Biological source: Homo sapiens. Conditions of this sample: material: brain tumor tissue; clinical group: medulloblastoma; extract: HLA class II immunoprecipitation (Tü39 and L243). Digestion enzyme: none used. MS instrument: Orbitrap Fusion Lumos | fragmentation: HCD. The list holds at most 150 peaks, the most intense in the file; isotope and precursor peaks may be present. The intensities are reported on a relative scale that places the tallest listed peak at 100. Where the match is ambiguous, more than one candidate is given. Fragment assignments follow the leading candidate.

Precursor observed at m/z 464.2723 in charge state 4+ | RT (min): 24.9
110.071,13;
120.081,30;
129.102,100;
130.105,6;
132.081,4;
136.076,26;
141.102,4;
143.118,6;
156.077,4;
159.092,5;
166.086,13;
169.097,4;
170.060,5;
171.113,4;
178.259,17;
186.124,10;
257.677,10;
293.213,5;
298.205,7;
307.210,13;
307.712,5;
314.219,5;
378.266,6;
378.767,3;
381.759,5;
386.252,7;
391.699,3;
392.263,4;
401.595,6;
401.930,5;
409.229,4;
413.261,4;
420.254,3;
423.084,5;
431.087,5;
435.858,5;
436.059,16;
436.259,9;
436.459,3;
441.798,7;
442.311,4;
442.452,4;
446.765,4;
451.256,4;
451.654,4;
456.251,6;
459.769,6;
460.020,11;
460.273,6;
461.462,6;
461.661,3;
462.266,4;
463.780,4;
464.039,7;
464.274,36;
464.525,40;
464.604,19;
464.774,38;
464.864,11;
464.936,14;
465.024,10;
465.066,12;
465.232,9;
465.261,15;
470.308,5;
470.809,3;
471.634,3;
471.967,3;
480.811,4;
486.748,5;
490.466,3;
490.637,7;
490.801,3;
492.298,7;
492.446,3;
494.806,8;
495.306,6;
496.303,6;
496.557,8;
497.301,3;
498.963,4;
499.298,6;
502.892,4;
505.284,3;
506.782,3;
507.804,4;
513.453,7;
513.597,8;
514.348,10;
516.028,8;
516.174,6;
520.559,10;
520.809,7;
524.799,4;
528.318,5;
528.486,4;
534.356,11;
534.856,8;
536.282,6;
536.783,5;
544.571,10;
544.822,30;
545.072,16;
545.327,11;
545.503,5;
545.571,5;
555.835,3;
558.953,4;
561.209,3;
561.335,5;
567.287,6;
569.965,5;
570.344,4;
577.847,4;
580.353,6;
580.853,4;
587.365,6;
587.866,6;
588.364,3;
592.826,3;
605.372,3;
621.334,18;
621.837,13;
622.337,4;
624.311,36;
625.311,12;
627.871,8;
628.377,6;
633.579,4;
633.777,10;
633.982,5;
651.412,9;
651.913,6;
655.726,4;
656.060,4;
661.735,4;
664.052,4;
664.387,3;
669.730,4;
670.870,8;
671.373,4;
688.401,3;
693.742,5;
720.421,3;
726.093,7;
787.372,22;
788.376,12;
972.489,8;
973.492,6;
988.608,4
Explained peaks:
y5: 567.287
y6: 624.311
y7: 787.372
y9: 972.489
y9++: 486.748
y10++: 536.282
y11++: 592.826
y12++: 621.334
y13++: 670.870
b3: 386.252
b4: 514.348
b4++: 257.677
b5++: 307.210
b7++: 392.263
b8++: 441.798
b9++: 470.308
b10++: 534.356
b5-H2O++: 298.205
prec-H2O++++: 459.769
prec-NH3++++: 460.020
prec++++: 464.274
imm(Y): 136.076
b5++ isotope: 307.712
prec-NH3++++ isotope: 460.273
prec++++ isotope: 464.525
prec++++ 2nd isotope: 464.774
prec++++ 3rd isotope: 465.024
b9++ isotope: 470.809
b10++ isotope: 534.856
y10++ isotope: 536.783
y12++ isotope: 621.837
y12++ 2nd isotope: 622.337
y6 isotope: 625.311
y13++ isotope: 671.373
y7 isotope: 788.376
y9 isotope: 973.492
Interpretation: RTKKVGIVGKYGTRYGA
Probability: 0.99
Alternative assignments: none in contention
PTMs: none; Molecular formula: C83H140N26O22; Bonds covered: 10 of 16; Protein: Large ribosomal subunit protein eL43 (RPL37A, P61513); Location: 4-20; Measured neutral mass: 1853.060 Da; Order not fixed by the main ion series: R1-K3, T13-A17